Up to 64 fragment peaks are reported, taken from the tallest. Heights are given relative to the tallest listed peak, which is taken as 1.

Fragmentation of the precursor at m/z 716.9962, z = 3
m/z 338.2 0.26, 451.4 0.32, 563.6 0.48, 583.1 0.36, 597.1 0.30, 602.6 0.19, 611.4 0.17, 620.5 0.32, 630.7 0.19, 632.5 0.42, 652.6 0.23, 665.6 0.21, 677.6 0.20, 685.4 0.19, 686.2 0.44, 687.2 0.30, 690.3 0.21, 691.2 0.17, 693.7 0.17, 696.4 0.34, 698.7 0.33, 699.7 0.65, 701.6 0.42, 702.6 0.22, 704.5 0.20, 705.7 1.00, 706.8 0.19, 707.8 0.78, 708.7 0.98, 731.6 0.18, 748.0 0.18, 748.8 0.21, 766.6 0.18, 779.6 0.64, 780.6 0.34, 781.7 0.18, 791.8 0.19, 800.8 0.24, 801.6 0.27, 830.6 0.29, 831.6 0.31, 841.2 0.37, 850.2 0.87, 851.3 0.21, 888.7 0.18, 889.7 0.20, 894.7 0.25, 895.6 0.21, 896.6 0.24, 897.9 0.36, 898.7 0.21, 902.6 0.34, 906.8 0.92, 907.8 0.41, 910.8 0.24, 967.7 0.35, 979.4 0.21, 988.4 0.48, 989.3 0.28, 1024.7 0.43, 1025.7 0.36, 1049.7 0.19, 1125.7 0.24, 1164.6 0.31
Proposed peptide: HWQSLNEETGGMNDVLYR
Chance of being right: 99%
Chemical formula: C92H137N27O31S
Theoretical neutral mass: 2147.9695 Da
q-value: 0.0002
Neutral mass: 2147.967 Da
Residues whose order the peaks leave open: H1-L5, E7-T9
Assigned peaks: {"y2": 338.2, "y3": 451.4, "y10^2+ or b9^2+": 563.6, "b11^2+": 620.5, "b5": 652.6, "y5": 665.6, "b12^2+": 686.2, "b6": 766.6, "y6": 779.6, "y6 13C": 780.6, "b14^2+": 800.8, "b15^2+": 850.2, "b16^2+": 906.8, "y7": 910.8, "y8": 967.7, "b17^2+": 988.4, "y9": 1024.7, "y10 or b9": 1125.7}

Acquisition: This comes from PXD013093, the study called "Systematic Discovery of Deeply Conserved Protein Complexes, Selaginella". In terms of species, the sample is from Selaginella moellendorffii. Digestion was done with trypsin. The mass spectrometer was Orbitrap Fusion Lumos. Low-resolution MS/MS; allow 0.5 m/z on fragment masses.